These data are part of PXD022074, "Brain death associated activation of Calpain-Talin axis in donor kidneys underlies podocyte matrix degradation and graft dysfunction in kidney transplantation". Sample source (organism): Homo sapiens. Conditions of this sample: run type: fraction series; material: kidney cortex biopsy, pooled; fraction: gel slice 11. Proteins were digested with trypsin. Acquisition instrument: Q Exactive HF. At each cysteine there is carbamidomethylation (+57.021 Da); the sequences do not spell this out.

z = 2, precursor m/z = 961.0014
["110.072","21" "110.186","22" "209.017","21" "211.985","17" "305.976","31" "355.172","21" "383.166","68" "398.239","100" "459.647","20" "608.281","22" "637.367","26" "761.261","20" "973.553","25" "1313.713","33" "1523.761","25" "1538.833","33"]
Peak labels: 398.24 is y4 | 637.37 is y7 | 973.55 is y11 | 1313.71 is y15 | 1538.83 is y17 | 383.17 is b4 | 608.28 is b6 | 1523.76 is b17 | 355.17 is a4 | 110.07 is imm. H
Top candidate: GSTHPQPGVSPPAAPAAPGPK
How sure: probable
Modified residues: none | Protein: Glutaminase kidney isoform, mitochondrial (GLS, O94925) | Species: Homo sapiens | Neutral mass: 1919.988 Da